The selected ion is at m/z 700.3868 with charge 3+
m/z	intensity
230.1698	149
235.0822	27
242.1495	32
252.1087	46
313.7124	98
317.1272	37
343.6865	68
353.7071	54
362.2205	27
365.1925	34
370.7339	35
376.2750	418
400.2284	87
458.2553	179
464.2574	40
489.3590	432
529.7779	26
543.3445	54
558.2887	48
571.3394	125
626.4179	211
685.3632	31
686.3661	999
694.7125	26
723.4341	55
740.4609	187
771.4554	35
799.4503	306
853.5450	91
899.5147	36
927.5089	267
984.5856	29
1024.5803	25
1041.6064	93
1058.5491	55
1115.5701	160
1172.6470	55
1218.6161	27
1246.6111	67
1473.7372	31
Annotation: 376.2750 -> y1; 489.3590 -> y2; 626.4179 -> y3; 313.7124 -> y3++; 740.4609 -> y4; 370.7339 -> y4++; 853.5450 -> y5; 984.5856 -> y6; 1041.6064 -> y7; 1172.6470 -> y8; 458.2553 -> b3; 571.3394 -> b4; 686.3661 -> b5; 799.4503 -> b6; 927.5089 -> b7; 1058.5491 -> b8; 1115.5701 -> b9; 1246.6111 -> b10; 1473.7372 -> b12; 723.4341 -> y4-NH3; 362.2205 -> y4-NH3++; 1024.5803 -> y7-NH3; 543.3445 -> a4; 771.4554 -> a6; 899.5147 -> a7; 1218.6161 -> a10; 694.7125 -> precursor-NH3+++; 242.1495 -> internal IQ; 252.1087 -> internal NH; 317.1272 -> internal QMG; 365.1925 -> internal LNH; 230.1698 -> whole tag
Possible sequences: {"[+229.1629]-GGNIDIQMGMLNHLK[+229.1629]": 0.99}
Elemental formula: C85[13C]8H157N23[15N]2O25S2
Theoretical neutral mass: 2098.1433 Da
Error: -2.2 ppm
Explained intensity: 92%
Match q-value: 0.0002
Measured neutral mass: 2098.139 Da
Order not shown by the fragments: G1-N3

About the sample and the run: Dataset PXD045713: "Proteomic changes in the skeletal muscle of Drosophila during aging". Species: Drosophila melanogaster. Peptides were produced with trypsin as the protease. MS2 spectra: HCD, acquired on Orbitrap Fusion.